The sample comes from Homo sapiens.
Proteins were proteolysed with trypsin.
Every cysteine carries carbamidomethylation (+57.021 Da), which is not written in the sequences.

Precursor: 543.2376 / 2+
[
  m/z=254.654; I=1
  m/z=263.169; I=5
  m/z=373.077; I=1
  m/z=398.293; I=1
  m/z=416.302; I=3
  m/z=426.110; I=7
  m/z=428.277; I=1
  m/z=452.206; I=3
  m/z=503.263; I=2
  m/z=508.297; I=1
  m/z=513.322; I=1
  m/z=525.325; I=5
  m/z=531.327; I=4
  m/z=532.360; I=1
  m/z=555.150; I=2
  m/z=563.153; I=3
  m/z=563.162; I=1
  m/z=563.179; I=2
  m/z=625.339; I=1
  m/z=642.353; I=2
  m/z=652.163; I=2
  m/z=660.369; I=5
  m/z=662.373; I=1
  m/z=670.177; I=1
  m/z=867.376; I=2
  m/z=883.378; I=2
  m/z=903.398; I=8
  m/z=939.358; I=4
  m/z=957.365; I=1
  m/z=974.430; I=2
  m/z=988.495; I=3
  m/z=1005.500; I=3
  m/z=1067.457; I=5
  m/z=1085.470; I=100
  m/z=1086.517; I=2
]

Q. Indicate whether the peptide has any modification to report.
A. Yes, list cyclisation to pyroglutamate on the N-terminus and phosphorylation on Y3.

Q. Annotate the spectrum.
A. y3 = 416.302 | y4 = 531.327 | y5 = 660.369 | y6 = 903.398 | y6++ = 452.206 | y7 = 974.430 | b3 = 426.110 | b4 = 555.150 | b5 = 670.177 | b7 = 939.358 | y4-H2O = 513.322 | y5-H2O = 642.353 | b5-H2O = 652.163 | precursor = 1085.470

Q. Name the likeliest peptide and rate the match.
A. (pyro)-QAY(ph)EDLRK [high, 99%]